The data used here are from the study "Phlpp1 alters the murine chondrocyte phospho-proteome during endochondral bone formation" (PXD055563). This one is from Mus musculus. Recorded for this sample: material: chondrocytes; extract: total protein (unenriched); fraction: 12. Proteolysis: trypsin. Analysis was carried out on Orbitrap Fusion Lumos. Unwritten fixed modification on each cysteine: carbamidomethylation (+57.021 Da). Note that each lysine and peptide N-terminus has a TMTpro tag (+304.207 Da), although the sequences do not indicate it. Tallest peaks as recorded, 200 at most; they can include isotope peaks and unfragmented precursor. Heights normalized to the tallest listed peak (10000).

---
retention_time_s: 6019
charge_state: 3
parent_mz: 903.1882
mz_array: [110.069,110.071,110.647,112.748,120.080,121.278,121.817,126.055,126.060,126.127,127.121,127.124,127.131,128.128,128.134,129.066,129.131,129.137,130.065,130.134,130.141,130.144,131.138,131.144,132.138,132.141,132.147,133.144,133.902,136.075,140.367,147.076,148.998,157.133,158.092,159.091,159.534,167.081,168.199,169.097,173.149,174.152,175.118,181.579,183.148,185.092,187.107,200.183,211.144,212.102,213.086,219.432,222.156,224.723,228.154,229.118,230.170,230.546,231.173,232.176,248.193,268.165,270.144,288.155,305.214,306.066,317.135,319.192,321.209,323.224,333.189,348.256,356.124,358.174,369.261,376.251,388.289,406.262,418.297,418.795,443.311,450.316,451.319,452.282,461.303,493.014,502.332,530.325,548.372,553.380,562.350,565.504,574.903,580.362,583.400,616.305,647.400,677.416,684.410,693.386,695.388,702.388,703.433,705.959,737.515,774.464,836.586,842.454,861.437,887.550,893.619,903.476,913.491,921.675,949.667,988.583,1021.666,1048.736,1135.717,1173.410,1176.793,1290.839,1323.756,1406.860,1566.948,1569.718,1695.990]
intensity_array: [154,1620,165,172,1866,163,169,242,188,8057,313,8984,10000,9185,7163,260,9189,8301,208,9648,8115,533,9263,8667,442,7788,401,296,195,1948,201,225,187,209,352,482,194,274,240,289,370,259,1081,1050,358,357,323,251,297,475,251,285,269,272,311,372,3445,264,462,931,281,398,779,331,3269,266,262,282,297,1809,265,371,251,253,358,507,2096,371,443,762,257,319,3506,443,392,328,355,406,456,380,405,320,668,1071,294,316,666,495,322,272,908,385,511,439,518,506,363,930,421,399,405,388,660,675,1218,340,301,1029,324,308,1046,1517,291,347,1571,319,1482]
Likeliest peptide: KVLVGANFEEVAFDEK (confident)
Monoisotopic mass: 2706.5414 Da
Bond coverage: 14 of 15
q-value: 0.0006
From protein: Protein disulfide-isomerase (P4hb, P09103)
Protein positions: 372-387
Taxon: Mus musculus
Termini: one end was not made by the enzyme
Fragment matches:
y1 +K	451.319
y2 +E	580.362
y3 +D	695.388
y4 +F	842.454
y5 +A	913.491
b1 +K	737.515
b1²⁺	369.261
b2 +V	836.586
b2²⁺	418.795
b3 +L	949.667
b4 +V	1048.736
b5²⁺ +G	553.380
b6 +A	1176.793
b7 +N	1290.839
b9 +FE	1566.948
b10 +E	1695.990
y2-H2O	562.350
a3	921.675
Imm-F	120.080
whole tag	305.214
reporter	126.127
reporter	127.121
reporter	127.124
reporter	127.131
reporter	128.128
reporter	128.134
reporter	129.131
reporter	129.137
reporter	130.134
reporter	130.141
reporter	130.144
reporter	131.138
reporter	131.144
reporter	132.138
reporter	132.141
reporter	132.147
reporter	133.144